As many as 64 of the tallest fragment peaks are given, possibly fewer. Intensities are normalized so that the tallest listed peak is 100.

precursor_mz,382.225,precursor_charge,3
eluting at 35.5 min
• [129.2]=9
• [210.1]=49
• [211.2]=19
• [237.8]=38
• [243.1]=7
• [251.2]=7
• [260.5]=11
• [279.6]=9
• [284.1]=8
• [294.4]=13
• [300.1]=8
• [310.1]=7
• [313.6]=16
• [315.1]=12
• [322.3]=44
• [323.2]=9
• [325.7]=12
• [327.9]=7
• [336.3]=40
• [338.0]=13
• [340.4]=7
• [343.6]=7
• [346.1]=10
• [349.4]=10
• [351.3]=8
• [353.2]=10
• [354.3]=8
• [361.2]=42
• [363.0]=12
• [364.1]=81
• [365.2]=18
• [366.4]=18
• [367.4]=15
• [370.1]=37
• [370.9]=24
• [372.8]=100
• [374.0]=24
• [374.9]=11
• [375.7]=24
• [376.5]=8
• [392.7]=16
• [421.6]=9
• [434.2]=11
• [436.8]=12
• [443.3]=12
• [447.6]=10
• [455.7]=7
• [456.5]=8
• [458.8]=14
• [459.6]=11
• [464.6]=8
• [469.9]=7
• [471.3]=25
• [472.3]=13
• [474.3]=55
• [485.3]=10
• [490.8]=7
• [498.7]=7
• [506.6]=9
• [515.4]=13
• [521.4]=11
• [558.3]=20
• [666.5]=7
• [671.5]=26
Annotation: 361.2 (y3), 474.3 (y4), 237.8 (y4 2+), 294.4 (y5 2+), 251.2 (b4 2+), 558.3 (b5), 279.6 (b5 2+), 336.3 (b6 2+), 392.7 (b7 2+), 443.3 (b8 2+), 456.5 (y4-H2O), 490.8 (b9-H2O 2+), 129.2 (b2 2+ or y1-H2O), 376.5 (precursor-H2O 3+)
Potential peptides:
  KQDEGLLTIK (near certain, 99%)
Modifications: none
Theoretical neutral mass: 1143.6499 Da
Share of listed intensity explained: 25%
Bond coverage: 5 of 9
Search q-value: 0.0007
Measured neutral mass: 1143.653 Da
Stretches of unproven order: K1-E4, I9-K10

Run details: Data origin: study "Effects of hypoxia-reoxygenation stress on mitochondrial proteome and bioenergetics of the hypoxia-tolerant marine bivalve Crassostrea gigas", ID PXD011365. Sample origin: Magallana gigas. Conditions of this sample: material: gill mitochondria. The digesting enzyme was trypsin. Fragment ions were generated by CID. The fragment scans are low resolution (about ±0.5 m/z).